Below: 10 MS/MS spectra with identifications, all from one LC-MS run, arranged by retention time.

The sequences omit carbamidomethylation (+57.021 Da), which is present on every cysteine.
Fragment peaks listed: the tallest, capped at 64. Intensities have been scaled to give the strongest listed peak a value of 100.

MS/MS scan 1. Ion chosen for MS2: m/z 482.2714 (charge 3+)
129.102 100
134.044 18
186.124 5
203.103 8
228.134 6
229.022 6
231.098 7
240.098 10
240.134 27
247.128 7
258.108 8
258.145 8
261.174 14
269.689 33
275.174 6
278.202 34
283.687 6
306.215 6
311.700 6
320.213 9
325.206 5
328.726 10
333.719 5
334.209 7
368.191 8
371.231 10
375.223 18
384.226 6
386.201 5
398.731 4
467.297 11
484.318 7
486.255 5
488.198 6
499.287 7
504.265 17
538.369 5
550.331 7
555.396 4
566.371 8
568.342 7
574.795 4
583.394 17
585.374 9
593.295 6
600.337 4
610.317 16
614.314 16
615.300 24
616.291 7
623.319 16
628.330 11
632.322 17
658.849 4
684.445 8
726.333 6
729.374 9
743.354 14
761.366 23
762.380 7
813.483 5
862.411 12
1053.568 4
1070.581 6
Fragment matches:
b2²⁺: 129.10
int EK-H2O: 240.13
y5-NH3: 615.30
y6: 761.37
y1: 134.04
y3: 375.22
y5: 632.32
b5: 583.39
y4: 504.27
y5-H2O: 614.31
y6-H2O: 743.35
y7: 862.41
b4-NH3: 467.30
int EQ-H2O: 240.10
int EKI: 371.23
int TE-CO: 203.10
int QEK-H2O: 368.19
int EK: 258.15
int EQ: 258.11
b6: 684.45
b4: 484.32
int TE: 231.10
b6-NH3²⁺: 334.21
y2: 247.13
int QEKI: 499.29
int LN: 228.13
b9: 1070.58
b5-NH3²⁺: 283.69
int TEQE: 488.20
y4-H2O: 486.26
b7: 813.48
b6-H2O²⁺: 333.72
int QEK: 386.20
b7-NH3²⁺: 398.73
y11²⁺: 658.85
a5: 555.40
Peptide: KKLNVTEQEKID (99%)
Precursor mass error: -0.6 ppm
Intensity explained: 64%
Cleavages seen: 10 of 11

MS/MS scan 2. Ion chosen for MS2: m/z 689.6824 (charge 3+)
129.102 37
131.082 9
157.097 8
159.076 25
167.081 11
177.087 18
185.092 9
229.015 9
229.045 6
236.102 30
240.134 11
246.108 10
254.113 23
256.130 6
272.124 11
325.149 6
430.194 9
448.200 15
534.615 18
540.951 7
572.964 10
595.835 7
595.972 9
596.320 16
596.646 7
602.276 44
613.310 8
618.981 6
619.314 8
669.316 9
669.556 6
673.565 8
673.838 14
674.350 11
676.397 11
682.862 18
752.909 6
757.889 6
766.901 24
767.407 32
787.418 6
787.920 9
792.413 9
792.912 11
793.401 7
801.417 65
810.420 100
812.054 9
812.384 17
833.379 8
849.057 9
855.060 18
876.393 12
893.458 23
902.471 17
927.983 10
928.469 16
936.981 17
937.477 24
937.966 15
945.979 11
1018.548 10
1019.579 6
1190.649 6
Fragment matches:
b15²⁺: 810.42
b15-H2O²⁺: 801.42
b5: 602.28
b14²⁺ iso1: 767.41
y2-H2O: 159.08
b14²⁺: 766.90
b18-NH3²⁺: 937.48
b17-H2O²⁺: 893.46
int SSP-H2O: 254.11
y2: 177.09
b12²⁺: 682.86
b18-H2O²⁺: 936.98
b17²⁺: 902.47
y5: 448.20
b18²⁺: 945.98
b12-NH3²⁺: 674.35
int SP-H2O: 167.08
int SSP: 272.12
b2-H2O: 240.13
y3-H2O: 246.11
int SP: 185.09
y5-H2O: 430.19
y13-H2O²⁺: 619.31
int SP-CO: 157.10
b10²⁺: 595.84
int SPA: 256.13
b14-H2O²⁺: 757.89
b10: 1190.65
Peptide: KETQDPLKLHSSPASPSSAS (90%)
Precursor mass error: -1.3 ppm
Intensity explained: 59%
Cleavages seen: 7 of 19

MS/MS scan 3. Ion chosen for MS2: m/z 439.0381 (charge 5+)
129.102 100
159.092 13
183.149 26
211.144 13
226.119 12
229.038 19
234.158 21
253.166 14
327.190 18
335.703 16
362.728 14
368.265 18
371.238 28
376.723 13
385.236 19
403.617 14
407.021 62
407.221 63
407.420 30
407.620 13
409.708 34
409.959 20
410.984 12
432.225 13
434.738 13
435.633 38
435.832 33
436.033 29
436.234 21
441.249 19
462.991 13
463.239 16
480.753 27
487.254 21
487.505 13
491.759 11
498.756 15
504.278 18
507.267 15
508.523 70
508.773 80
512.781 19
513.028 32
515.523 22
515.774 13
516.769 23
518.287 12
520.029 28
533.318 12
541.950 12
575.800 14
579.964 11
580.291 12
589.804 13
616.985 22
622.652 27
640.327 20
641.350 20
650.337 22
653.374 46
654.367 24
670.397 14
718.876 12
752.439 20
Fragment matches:
b7-NH3: 653.37
parent-NH3⁵⁺: 435.63
parent-NH3⁵⁺ iso1: 435.83
parent-NH3⁵⁺ iso2: 436.03
b17³⁺: 622.65
y9-H2O²⁺: 516.77
parent-NH3⁵⁺ iso3: 436.23
b8-NH3: 752.44
b9-NH3²⁺: 441.25
b8²⁺: 385.24
b7-NH3²⁺: 327.19
b7²⁺: 335.70
b10-NH3²⁺: 498.76
b10²⁺: 507.27
b7: 670.40
y2-H2O: 211.14
immonium W: 159.09
b8-NH3²⁺: 376.72
b16³⁺: 579.96
Peptide: KGRGITGVEDKESWHGKPLP (90%)
Precursor mass error: -0.2 ppm
Intensity explained: 27%
Cleavages seen: 5 of 19

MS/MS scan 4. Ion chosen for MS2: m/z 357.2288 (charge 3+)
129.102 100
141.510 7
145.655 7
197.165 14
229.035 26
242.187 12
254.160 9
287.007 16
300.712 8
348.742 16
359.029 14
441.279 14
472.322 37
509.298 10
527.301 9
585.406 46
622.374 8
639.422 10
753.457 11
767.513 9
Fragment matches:
b8²⁺: 441.28
b2: 242.19
b6: 639.42
b5-NH3: 509.30
b7: 767.51
Peptide: KLLGNIKNVA (90%)
Precursor mass error: -0.9 ppm
Intensity explained: 15%
Cleavages seen: 4 of 9

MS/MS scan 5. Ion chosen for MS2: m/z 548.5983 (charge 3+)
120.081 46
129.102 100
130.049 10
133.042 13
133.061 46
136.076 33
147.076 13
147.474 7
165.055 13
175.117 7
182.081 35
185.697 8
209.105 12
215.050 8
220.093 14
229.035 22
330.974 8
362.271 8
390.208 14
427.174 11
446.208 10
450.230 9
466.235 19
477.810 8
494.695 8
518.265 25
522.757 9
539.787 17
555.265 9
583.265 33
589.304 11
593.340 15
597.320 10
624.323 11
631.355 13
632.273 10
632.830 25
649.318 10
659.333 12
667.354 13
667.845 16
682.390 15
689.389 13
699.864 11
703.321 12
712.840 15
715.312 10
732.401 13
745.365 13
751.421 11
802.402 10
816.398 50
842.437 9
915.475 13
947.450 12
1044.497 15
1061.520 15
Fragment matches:
immonium F: 120.08
y1: 133.06
b5: 583.27
b11²⁺: 632.83
y9: 1061.52
y9-NH3: 1044.50
b12²⁺: 712.84
y2: 220.09
immonium C(cam): 133.04
y8-NH3: 947.45
b11-NH3²⁺: 624.32
b4: 446.21
b10²⁺: 597.32
y9-NH3²⁺: 522.76
Peptide: KMDAHPPRLFACSN (90%)
Precursor mass error: +1.4 ppm
Intensity explained: 29%
Cleavages seen: 6 of 13

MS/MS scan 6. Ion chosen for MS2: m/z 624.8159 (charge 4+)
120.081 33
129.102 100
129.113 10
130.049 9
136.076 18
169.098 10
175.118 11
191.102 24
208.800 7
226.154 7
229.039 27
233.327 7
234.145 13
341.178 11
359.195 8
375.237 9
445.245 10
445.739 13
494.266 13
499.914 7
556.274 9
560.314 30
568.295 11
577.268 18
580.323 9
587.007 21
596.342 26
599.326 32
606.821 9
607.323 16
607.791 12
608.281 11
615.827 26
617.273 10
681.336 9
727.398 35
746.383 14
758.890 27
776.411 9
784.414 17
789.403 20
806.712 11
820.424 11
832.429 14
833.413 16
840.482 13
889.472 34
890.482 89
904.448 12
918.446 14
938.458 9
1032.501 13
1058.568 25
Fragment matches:
b2²⁺: 129.10
immonium F: 120.08
y5: 560.31
b14²⁺: 758.89
b5-H2O: 596.34
y15²⁺: 784.41
y8: 833.41
y7: 746.38
b15²⁺: 832.43
b17²⁺: 904.45
y1: 175.12
immonium R: 129.11
y3: 375.24
Peptide: KKVEEDEAGGRFVAFSGEGQSLR (90%)
Precursor mass error: -2.4 ppm
Intensity explained: 33%
Cleavages seen: 9 of 22

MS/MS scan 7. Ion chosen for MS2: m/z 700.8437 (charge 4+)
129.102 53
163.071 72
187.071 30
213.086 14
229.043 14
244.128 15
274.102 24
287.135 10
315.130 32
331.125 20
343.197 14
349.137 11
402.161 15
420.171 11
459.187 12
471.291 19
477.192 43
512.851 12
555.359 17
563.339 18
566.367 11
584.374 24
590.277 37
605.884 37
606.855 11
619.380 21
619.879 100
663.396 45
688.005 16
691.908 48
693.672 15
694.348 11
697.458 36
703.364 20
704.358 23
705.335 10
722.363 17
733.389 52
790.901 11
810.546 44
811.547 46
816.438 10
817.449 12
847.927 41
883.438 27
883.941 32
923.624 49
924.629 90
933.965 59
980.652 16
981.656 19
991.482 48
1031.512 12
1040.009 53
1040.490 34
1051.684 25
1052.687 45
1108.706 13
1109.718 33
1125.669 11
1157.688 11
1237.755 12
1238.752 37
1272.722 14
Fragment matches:
y17²⁺: 933.97
y19²⁺: 1040.01
y13²⁺: 733.39
y18²⁺: 991.48
y15²⁺: 847.93
y16²⁺ iso1: 883.94
y16²⁺: 883.44
b7-H2O: 704.36
b7: 722.36
y19³⁺: 693.67
int DTAN: 402.16
y14²⁺: 790.90
int TAN: 287.14
b7-NH3: 705.34
Peptide: KHTGPNSPDTANDGFVRLRGLPFGCS (90%)
Precursor mass error: -1.9 ppm
Intensity explained: 23%
Cleavages seen: 7 of 25
Further peaks fit a co-eluting peptide: KDVKLLLLGAGESG [z=2] - y2 163.07, b2 244.13, b3 343.20, y4 349.14, y5 420.17, b4 471.29, y6 477.19, b5 584.37, y7 590.28, b6 697.46, y8 703.36, b7 810.55, b8 923.62, b9 980.65, b10 1051.68, b11 1108.71, b12 1237.76

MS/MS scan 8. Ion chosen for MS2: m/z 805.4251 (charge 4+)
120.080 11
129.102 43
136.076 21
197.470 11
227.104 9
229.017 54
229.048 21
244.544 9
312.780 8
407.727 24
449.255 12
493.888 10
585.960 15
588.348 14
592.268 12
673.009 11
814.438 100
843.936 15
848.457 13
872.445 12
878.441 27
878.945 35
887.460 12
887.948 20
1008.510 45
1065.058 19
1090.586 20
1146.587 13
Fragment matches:
y7: 814.44
b19²⁺: 1008.51
b17-NH3²⁺: 878.95
b17-H2O²⁺: 878.44
y7²⁺: 407.73
immonium Y: 136.08
y9: 1090.59
b20²⁺: 1065.06
b16²⁺: 843.94
y5: 588.35
b21²⁺: 1146.59
b17²⁺: 887.46
int PE: 227.10
Peptide: KRAASVRQNSATESAESIEIYIPEAQTRL (90%)
Precursor mass error: +0.7 ppm
Intensity explained: 58%
Cleavages seen: 7 of 28

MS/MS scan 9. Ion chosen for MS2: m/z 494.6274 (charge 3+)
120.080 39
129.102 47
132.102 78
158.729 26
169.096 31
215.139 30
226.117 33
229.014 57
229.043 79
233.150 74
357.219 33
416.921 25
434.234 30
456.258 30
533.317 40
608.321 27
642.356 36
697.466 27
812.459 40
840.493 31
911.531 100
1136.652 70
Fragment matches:
b8: 911.53
y1: 132.10
y2: 233.15
b11: 1136.65
b5: 642.36
int PAG: 226.12
b7: 840.49
int AP: 169.10
y2-H2O: 215.14
Peptide: KREDLVVAPAGITL (90%)
Precursor mass error: -0.6 ppm
Intensity explained: 49%
Cleavages seen: 6 of 13

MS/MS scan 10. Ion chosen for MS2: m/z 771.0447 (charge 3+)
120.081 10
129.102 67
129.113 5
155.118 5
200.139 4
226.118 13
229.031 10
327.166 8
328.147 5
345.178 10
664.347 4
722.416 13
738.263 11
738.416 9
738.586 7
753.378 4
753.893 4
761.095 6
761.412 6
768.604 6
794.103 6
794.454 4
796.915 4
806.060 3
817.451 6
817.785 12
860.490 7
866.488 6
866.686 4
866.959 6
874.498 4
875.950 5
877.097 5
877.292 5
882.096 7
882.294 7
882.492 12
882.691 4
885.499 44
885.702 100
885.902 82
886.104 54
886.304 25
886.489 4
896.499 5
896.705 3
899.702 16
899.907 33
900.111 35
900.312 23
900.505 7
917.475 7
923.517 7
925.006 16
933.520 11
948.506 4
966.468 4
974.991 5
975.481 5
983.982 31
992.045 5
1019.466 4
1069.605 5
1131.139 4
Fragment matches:
b17²⁺: 983.98
immonium F: 120.08
y3: 345.18
y3-H2O: 327.17
b16-H2O²⁺: 917.48
b17-NH3²⁺: 975.48
b15²⁺: 875.95
y3-NH3: 328.15
b17-H2O²⁺: 974.99
immonium R: 129.11
b8: 948.51
b13²⁺: 796.92
Peptide: KTTFEDLIQRCLSSATDPQT (90%)
Precursor mass error: -1.7 ppm
Intensity explained: 12%
Cleavages seen: 4 of 19

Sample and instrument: The sample was taken from Homo sapiens. Experimental condition: material: frontal cortex; clinical group: Alzheimer's disease. Enzyme: Lys-N. For these measurements the instrument was Orbitrap Eclipse and fragmentation was done by HCD.